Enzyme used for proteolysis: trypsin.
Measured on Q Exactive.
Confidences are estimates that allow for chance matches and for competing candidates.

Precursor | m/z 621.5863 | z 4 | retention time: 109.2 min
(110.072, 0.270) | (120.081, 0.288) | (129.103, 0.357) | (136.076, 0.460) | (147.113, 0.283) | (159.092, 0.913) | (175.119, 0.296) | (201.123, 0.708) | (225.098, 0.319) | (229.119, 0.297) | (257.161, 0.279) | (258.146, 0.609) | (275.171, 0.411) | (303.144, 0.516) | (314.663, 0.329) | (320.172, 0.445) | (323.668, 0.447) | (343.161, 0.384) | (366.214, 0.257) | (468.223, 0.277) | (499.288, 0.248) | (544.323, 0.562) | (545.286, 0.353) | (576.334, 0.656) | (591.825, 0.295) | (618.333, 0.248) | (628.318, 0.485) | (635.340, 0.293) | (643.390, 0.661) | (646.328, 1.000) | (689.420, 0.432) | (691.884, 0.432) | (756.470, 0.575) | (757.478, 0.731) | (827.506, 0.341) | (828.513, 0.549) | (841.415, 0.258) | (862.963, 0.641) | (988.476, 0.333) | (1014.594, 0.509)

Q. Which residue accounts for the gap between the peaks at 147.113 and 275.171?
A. Measured gap 128.058 versus residue mass 128.059: a match to glutamine (Q).

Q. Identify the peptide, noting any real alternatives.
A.
#1 YRPQTLNDLISHQDILSTIQK - very strong, 99%

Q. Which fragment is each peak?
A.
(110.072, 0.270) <imm(H)> | (120.081, 0.288) <unassigned> | (129.103, 0.357) <y1-H2O> | (136.076, 0.460) <imm(Y)> | (147.113, 0.283) <y1> | (159.092, 0.913) <unassigned> | (175.119, 0.296) <unassigned> | (201.123, 0.708) <internal IS> | (225.098, 0.319) <internal SH> | (229.119, 0.297) <unassigned> | (257.161, 0.279) <y2-H2O> | (258.146, 0.609) <y2-NH3> | (275.171, 0.411) <y2> | (303.144, 0.516) <b2-NH3> | (314.663, 0.329) <b5-H2O++> | (320.172, 0.445) <b2> | (323.668, 0.447) <b5++> | (343.161, 0.384) <internal LND> | (366.214, 0.257) <unassigned> | (468.223, 0.277) <unassigned> | (499.288, 0.248) <y13+++> | (544.323, 0.562) <unassigned> | (545.286, 0.353) <b4> | (576.334, 0.656) <y5> | (591.825, 0.295) <y10++> | (618.333, 0.248) <a5> | (628.318, 0.485) <b5-H2O> | (635.340, 0.293) <y11++> | (643.390, 0.661) <unassigned> | (646.328, 1.000) <b5> | (689.420, 0.432) <y6> | (691.884, 0.432) <y12++> | (756.470, 0.575) <unassigned> | (757.478, 0.731) <unassigned> | (827.506, 0.341) <unassigned> | (828.513, 0.549) <unassigned> | (841.415, 0.258) <b14++> | (862.963, 0.641) <y15++> | (988.476, 0.333) <b8> | (1014.594, 0.509) <unassigned>
Likely co-fragmented peptide: EVWALVQAGIR (2+), giving 175.119 y1; 229.119 b2; 544.323 y5; 643.390 y6; 756.470 y7; 827.506 y8